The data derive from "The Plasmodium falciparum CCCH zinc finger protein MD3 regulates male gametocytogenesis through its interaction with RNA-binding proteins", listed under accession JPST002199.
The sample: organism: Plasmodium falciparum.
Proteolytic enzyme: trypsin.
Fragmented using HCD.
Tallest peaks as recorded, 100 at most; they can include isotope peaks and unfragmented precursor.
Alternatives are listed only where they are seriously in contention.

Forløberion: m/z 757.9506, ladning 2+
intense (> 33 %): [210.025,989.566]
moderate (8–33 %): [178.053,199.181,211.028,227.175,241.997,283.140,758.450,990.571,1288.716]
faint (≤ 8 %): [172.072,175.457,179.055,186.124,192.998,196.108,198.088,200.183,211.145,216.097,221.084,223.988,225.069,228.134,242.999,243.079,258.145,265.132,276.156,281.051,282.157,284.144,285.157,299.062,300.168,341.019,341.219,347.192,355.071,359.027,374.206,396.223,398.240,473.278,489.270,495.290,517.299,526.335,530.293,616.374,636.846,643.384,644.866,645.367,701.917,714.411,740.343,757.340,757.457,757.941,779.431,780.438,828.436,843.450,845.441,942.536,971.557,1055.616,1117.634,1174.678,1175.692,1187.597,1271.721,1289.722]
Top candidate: IINGKPLYVGLAEK (very strong, 99%)
Modifications: none | Chemical formula: C71H119N17O19 | Calculated mass: 1513.8868 Da | Cleavages seen: 10 of 13 | Stretches of unproven order: P6-L7, E13-K14
Marked peaks: {"199.181": "a(2)", "200.183": "a(2) iso1", "227.175": "b(2)", "258.145": "y(2)-18", "276.156": "y(2)", "285.157": "internal-ING", "300.168": "internal-NGK", "341.219": "b(3)", "347.192": "y(3)", "374.206": "internal-PLY", "398.240": "b(4)", "473.278": "internal-PLYV", "495.290": "y(9)^2", "517.299": "y(5)", "526.335": "b(5)", "616.374": "y(6)", "643.384": "internal-PLYVGL", "644.866": "y(12)^2", "645.367": "y(12)^2 iso1", "779.431": "y(7)", "780.438": "y(7) iso1", "971.557": "y(9)-18", "989.566": "y(9)", "990.571": "y(9) iso1", "1055.616": "b(10)", "1174.678": "y(11)", "1175.692": "y(11) iso1", "1288.716": "y(12)", "1289.722": "y(12) iso1"}